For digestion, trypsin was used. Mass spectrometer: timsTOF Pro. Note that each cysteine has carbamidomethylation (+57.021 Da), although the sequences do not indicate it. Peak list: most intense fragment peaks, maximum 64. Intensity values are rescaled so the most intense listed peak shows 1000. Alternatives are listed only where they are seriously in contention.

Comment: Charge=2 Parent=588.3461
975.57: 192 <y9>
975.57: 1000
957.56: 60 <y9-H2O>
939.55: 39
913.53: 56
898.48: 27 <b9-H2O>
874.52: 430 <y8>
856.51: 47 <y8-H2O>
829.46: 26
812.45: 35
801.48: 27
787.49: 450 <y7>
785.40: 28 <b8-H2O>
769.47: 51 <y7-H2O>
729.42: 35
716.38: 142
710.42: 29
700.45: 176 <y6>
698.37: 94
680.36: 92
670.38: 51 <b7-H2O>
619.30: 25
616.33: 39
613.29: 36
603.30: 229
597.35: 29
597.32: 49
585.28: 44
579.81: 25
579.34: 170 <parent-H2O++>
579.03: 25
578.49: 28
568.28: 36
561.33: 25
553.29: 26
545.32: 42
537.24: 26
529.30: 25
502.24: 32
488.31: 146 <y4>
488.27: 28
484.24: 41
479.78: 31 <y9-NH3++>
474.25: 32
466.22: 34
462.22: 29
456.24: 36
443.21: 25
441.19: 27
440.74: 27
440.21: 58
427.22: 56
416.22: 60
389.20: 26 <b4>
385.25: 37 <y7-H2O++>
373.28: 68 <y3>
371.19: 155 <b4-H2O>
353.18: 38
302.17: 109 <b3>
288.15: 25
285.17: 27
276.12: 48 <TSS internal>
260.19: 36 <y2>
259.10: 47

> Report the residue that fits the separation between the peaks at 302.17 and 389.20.
The distance between the peaks is 87.03, which fits the residue mass of serine (S), 87.03.

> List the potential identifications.
* SITSSIVDILK (99%)